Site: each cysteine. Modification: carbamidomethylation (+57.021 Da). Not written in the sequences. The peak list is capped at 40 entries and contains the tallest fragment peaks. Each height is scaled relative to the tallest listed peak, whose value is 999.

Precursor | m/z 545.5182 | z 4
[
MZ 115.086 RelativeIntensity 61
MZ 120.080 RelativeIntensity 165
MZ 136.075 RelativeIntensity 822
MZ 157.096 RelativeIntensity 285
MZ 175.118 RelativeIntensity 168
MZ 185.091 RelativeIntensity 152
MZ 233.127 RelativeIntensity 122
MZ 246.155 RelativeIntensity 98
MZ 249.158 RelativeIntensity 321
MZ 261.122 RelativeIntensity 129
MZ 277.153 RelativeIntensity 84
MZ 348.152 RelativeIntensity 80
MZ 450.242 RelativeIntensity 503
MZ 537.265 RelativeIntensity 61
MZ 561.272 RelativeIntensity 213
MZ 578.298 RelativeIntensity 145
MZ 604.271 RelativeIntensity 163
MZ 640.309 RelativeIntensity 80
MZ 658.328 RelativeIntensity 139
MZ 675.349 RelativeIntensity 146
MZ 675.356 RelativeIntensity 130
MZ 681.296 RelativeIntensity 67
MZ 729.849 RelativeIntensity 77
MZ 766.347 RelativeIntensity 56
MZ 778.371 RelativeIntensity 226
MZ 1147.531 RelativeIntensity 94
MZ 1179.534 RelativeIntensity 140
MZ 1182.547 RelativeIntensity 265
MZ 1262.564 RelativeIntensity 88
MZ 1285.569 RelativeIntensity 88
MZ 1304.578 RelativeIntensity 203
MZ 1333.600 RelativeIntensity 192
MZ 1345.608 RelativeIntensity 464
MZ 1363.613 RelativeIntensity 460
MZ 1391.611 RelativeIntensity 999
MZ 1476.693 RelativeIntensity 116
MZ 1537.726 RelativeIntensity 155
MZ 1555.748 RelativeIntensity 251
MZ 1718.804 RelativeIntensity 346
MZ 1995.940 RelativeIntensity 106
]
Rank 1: SPYIYPLYGLGELPQGFAR + a calcium ion in place of two protons (+37.947 Da) (site open) (fairly confident)
Source protein: Rab GDP dissociation inhibitor (DASC09_040620, A0AAV5QQ44)
Ion assignments: 120.080 is immonium F | 136.075 is immonium Y | 157.096 is a2 | 175.118 is y1 | 185.091 is b2 | 233.127 is internal PY-CO | 246.155 is y2 | 249.158 is internal YI-CO | 261.122 is internal PY | 277.153 is internal YI | 348.152 is b3 | 450.242 is y4 | 537.265 is internal PYIY | 561.272 is y5-NH3 | 578.298 is y5 | 658.328 is y6-NH3 | 675.356 is y6 | 729.849 is y13(2+) | 778.371 is y14(2+) | 1182.547 is y11 | 1345.608 is y12 | 1363.613 is a12 | 1391.611 is b12 | 1537.726 is y14-H2O | 1555.748 is y14 | 1718.804 is y15

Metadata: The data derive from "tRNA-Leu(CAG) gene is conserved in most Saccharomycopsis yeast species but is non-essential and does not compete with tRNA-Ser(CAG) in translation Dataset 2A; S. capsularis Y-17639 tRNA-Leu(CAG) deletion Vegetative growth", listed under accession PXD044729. Taxonomy: Saccharomycopsis capsularis. Cells from YPD agar (3 days, 25°C) lysed and digested with LysC/trypsin using the Preomics iST kit (whole lysate or iST fractionation); C18 nanoLC with an ACN gradient; Q Exactive data-dependent top-12 HCD acquisition. The peptides result from digestion with trypsin. Measurements were performed with Q Exactive as the instrument. Charge deconvolution was applied to those fragments whose charge was readable.